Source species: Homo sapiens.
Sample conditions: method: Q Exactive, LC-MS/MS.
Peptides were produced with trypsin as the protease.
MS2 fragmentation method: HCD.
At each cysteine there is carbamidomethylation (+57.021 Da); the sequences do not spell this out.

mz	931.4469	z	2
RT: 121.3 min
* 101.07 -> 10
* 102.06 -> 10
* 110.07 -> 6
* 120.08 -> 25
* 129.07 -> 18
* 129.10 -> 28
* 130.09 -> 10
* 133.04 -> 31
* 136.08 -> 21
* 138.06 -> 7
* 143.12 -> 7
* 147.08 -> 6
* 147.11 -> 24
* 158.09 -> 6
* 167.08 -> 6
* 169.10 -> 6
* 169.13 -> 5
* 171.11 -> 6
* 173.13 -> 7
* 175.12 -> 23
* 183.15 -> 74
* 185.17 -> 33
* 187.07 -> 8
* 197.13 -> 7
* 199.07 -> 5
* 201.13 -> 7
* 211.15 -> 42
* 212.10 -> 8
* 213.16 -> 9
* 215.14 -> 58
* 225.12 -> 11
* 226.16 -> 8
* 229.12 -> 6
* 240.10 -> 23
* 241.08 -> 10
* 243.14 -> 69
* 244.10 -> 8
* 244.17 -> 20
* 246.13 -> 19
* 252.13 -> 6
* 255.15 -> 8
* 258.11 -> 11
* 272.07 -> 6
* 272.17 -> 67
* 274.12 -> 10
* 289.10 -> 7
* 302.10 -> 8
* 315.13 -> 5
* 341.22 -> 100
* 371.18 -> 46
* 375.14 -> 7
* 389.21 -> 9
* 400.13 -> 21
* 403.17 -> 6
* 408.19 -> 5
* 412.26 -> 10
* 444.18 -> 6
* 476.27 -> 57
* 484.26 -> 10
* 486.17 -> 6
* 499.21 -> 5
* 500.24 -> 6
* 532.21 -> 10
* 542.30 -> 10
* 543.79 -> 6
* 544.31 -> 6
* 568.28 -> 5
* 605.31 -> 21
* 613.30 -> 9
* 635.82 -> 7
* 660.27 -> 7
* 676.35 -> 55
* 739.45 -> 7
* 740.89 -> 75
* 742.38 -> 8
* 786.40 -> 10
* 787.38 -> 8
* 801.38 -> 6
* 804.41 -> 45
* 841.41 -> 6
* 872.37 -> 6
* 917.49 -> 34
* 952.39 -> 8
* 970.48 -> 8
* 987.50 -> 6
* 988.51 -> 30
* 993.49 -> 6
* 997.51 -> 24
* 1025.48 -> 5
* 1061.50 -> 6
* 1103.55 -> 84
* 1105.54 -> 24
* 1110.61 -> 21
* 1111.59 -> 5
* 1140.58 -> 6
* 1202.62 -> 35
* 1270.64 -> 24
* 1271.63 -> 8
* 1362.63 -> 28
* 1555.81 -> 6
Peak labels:
y(1)+ +R 175.12
y(2)+ +P 272.17
y(4)+ +GF 476.27
y(5)+ +Q(deam) 605.31
y(6)+ +A 676.35
y(7)+ +Q 804.41
y(8)+ +L 917.49
y(9)+ +A 988.51
y(10)+ +D 1103.55
y(11)+ +V 1202.62
y(12)+ +C 1362.63
b(2)+ +LE 243.14
b(4)+ +EQ 500.24
b(5)+ +C 660.27
y(1)-NH3+ 158.09
y(2)-NH3+ 255.15
y(7)-NH3+ 787.38
y(14)-H2O++ 801.38
b(2)-H2O+ 225.12
a(2)+ 215.14
int(AQ(deam)G) 258.11
int(CVD) 375.14
Q immonium 101.07
E immonium 102.06
F immonium 120.08
C(cam) immonium 133.04
Likeliest peptide: LEEQCVDALQAQ(deam)GFPR (prob. 99%)
Mods: deamidation on Q12; Monoisotopic mass: 1860.8676 Da; Backbone bonds with an ion: 12 of 15; Taxon: Homo sapiens